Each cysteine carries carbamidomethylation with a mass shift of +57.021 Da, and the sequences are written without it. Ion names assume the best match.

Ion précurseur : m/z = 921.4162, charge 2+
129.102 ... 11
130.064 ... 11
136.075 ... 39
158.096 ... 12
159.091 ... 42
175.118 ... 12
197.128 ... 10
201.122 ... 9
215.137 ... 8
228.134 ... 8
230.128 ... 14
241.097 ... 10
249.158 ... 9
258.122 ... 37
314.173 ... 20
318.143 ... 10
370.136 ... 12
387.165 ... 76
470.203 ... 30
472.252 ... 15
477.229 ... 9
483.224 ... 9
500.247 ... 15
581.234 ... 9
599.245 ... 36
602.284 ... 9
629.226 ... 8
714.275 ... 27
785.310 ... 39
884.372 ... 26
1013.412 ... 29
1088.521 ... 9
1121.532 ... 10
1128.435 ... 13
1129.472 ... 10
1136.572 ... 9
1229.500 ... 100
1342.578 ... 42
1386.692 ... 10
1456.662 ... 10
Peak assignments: y3 +CYK = 470.203, y4 +E = 599.245, y5 +D = 714.275, y6 +A = 785.310, y7 +V = 884.372, y8 +E = 1013.412, y9 +D = 1128.435, y10 +T = 1229.500, y11 +I = 1342.578, b2 +WA = 258.122, b3 +E = 387.165, b4 +L = 500.247, y1-H2O = 129.102, y4-H2O = 581.234, a2 = 230.128, a4 = 472.252, IT-H2O internal = 197.128, IT internal = 215.137, Y immonium = 136.075, W immonium = 159.091
Top hit: WAELITDEVADECYK (near certain, 99%)
Modified residues: only the fixed ones; Formula: C81H120N18O29S; Cleavages seen: 11 of 14; Protein: K Homology domain-containing protein (MEDL_6202, A0A8S3Q657); Species: Mytilus edulis

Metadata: Derived from Mytilus edulis. Experimental condition: material: digestive gland mitochondria; extract: phosphoprotein enrichment; treatment: hypoxia-reoxygenation (10 min anoxia, 15 min reoxygenation). The sample was digested using trypsin. Instrument for these spectra: Q Exactive.